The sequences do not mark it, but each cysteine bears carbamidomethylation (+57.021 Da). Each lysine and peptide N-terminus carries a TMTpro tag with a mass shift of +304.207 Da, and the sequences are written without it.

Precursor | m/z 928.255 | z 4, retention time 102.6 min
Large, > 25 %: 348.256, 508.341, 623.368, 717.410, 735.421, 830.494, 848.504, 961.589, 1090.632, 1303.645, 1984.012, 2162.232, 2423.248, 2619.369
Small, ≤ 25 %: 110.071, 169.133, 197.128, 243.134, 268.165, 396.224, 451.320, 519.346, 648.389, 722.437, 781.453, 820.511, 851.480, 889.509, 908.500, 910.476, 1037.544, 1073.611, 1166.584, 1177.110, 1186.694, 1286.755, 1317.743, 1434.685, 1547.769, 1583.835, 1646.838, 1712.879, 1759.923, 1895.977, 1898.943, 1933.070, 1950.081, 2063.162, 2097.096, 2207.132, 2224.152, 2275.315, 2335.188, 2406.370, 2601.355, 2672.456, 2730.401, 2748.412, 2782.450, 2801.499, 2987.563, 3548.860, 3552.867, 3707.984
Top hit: TIESILEPVAQQISHLVIMHEEGEVDGK
Conf.: confident, 99%
Mods: only the fixed ones; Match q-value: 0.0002; Protein's organism: Rattus norvegicus; Stretches of unproven order: T1-I2, P8-V9, S14-H15
Annotation: {"110.07": "imm. H", "169.13": "internal-PV-CO", "197.13": "internal-PV", "243.13": "internal-IE", "268.17": "internal-PVA", "396.22": "internal-PVAQ", "451.32": "y1", "508.34": "y2", "519.35": "b2", "623.37": "y3", "648.39": "b3", "717.41": "b4-H2O", "722.44": "y4", "735.42": "b4", "820.51": "a5", "830.49": "b5-H2O", "848.50": "b5", "851.48": "y5", "908.50": "y6", "961.59": "b6", "1037.54": "y7", "1073.61": "b17-NH3^2+", "1090.63": "b7", "1166.58": "y8", "1177.11": "y18^2+", "1286.76": "b9", "1303.65": "y9", "1434.69": "y10", "1547.77": "y11", "1646.84": "y12", "1759.92": "y13", "1933.07": "b15-H2O", "1984.01": "y15", "2097.10": "y16", "2207.13": "y17-H2O", "2335.19": "y18-H2O"}

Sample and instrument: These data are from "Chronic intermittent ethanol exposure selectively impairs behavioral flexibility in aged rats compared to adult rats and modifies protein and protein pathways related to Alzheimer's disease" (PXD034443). The sample was sourced from Rattus norvegicus. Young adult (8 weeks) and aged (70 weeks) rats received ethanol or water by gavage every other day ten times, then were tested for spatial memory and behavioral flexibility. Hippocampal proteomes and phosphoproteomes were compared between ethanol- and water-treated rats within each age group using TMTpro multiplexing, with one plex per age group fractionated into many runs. Conditions of this sample: material: hippocampus; time: aged (70 weeks old at start); tmt mix: ethanol gavage and water gavage rats; fraction: 11. enzyme=trypsin. Data were collected on Q Exactive HF.